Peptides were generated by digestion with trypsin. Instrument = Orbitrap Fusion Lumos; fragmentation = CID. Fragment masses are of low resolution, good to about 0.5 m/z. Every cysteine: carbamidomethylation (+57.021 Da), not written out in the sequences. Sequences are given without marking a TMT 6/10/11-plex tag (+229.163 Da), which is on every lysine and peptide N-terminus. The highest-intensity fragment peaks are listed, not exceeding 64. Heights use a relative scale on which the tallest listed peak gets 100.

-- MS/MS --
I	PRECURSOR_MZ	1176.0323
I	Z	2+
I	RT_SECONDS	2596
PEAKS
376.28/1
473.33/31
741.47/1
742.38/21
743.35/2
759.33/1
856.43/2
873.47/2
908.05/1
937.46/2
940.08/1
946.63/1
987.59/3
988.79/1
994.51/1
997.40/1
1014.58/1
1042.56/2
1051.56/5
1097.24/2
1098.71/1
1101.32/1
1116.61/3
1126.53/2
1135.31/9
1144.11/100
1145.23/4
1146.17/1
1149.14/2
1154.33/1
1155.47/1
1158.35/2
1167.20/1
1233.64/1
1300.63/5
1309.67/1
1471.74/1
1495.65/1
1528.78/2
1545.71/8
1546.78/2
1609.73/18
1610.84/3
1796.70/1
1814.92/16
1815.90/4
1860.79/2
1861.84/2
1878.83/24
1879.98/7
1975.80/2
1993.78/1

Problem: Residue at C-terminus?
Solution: K = lysine.

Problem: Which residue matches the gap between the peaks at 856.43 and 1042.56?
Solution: Gap 186.13: tryptophan (W), residue mass 186.08.

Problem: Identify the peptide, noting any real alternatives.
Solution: QDPGDNWEEGGGGGGGM(ox)EK
ID confidence: firm

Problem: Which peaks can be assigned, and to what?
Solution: y1 (376.28), y10 (1051.56), y14 (1609.73), y17 (1878.83), b2 (473.33), b5 (742.38), b6 (856.43), b7 (1042.56), b9 (1300.63), y17-H2O (1860.79), b5+i (743.35), y14+i (1610.84), y17+i (1879.98)

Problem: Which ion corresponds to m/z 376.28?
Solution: The signal at m/z 376.28 is annotated y1: the last residue (K), charge 1+.

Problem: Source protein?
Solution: Protein CDV3 homolog (CDV3, Q9UKY7), residues 118 to 136.